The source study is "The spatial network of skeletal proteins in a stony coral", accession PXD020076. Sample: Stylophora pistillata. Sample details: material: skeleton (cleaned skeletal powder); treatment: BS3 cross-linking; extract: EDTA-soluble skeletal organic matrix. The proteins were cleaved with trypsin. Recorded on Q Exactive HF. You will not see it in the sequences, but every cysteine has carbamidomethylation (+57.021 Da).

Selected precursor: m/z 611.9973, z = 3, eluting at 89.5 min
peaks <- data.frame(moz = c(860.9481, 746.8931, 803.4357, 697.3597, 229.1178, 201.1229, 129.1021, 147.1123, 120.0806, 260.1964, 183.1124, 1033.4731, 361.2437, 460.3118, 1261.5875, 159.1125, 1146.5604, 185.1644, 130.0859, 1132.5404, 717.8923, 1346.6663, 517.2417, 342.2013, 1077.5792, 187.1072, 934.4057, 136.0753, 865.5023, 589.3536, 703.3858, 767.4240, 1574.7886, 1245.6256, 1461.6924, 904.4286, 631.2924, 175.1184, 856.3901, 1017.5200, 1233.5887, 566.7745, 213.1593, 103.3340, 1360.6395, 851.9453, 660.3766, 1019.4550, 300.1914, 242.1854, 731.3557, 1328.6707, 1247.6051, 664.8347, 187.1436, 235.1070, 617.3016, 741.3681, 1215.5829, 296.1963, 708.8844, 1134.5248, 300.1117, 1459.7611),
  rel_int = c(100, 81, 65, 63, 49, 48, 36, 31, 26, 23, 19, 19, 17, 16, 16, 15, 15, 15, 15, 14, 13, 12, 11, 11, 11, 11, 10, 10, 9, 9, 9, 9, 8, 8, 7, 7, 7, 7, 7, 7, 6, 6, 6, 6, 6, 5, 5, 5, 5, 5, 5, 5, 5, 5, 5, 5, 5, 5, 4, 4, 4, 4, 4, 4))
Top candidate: IDIVCRPDYIEVTLK (prob. 99%)
Mass error: -0.3 ppm; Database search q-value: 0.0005; Observed mass: 1832.970 Da; Order not shown by the fragments: C5-R6, P7-D8
What each peak is:
- y14^2, 860.9481
- y12^2, 746.8931
- y13^2, 803.4357
- y11^2, 697.3597
- b2, 229.1178
- a2, 201.1229
- y1-H2O, 129.1021
- y1, 147.1123
- y2, 260.1964
- y3, 361.2437
- y4, 460.3118
- int(IV-CO), 185.1644
- y1-NH3, 130.0859
- b9, 1132.5404
- b3, 342.2013
- y9, 1077.5792
- imm. Y, 136.0753
- y7, 865.5023
- y5, 589.3536
- b13, 1574.7886
- b10, 1245.6256
- b9^2, 566.7745
- int(IV), 213.1593
- y14-H2O^2, 851.9453
- y2-H2O, 242.1854